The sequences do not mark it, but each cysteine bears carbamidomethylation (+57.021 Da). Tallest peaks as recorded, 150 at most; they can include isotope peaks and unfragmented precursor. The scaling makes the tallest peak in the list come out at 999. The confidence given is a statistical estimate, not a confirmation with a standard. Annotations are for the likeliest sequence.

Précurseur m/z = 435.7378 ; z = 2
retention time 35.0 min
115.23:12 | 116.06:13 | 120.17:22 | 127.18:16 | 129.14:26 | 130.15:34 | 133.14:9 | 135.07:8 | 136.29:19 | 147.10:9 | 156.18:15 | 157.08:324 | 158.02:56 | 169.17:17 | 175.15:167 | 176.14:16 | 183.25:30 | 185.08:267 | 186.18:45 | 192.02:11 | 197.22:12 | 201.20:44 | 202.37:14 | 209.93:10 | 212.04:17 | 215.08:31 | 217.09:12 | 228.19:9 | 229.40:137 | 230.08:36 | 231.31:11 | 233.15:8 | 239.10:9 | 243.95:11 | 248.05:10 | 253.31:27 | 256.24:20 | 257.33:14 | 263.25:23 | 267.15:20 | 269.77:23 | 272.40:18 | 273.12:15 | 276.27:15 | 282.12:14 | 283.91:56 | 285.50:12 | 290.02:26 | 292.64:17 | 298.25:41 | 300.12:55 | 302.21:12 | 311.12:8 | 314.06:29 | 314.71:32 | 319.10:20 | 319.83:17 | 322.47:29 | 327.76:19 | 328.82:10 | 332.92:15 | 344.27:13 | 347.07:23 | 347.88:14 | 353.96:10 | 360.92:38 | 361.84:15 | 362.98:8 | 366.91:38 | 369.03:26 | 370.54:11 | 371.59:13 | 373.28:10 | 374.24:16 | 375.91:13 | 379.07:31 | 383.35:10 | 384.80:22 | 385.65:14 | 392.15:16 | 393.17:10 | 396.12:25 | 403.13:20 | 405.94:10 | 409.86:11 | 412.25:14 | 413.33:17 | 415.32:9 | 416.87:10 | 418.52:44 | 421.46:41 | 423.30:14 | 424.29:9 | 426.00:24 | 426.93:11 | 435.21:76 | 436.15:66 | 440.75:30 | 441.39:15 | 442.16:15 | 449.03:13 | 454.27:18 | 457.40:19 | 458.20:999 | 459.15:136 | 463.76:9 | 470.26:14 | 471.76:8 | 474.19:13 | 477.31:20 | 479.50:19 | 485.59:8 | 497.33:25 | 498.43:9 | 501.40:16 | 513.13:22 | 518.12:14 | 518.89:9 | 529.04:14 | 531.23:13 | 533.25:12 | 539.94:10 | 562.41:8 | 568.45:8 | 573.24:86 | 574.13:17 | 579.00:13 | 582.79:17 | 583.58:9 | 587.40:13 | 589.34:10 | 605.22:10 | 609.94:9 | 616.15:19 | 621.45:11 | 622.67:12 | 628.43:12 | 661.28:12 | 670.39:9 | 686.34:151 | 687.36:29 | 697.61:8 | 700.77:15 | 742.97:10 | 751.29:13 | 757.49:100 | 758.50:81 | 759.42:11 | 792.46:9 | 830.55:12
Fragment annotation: a2 at 157.08, y1 at 175.15, b2 at 185.08, y2 at 290.02, b3 at 298.25, y4 at 458.20, y4+i at 459.15, y5 at 573.24, y5+i at 574.13, y6 at 686.34, y6+i at 687.36, y7 at 757.49
Leading candidate: IALDPADR
P(correct): 0.99
Other candidates: none in contention
Modified residues: none; Precursor mass error: +0.4 ppm; Bond coverage: 6 of 7; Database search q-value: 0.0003; Protein: Alpha-1,4-glucan:maltose-1-phosphate maltosyltransferase (glgE, A0A1S1P9N9); Species: Methylorubrum extorquens; Stretches of unproven order: P5-A6

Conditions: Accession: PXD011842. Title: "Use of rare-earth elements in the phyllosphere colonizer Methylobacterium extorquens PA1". Species: Methylorubrum extorquens PA1. Conditions of this sample: strain: PA1; material: bacterial cells; setting: in planta (Arabidopsis thaliana phyllosphere). Enzyme used for proteolysis: trypsin. The instrument was Orbitrap Fusion, and the fragmentation method was HCD. Fragment m/z values are accurate only to about 0.5.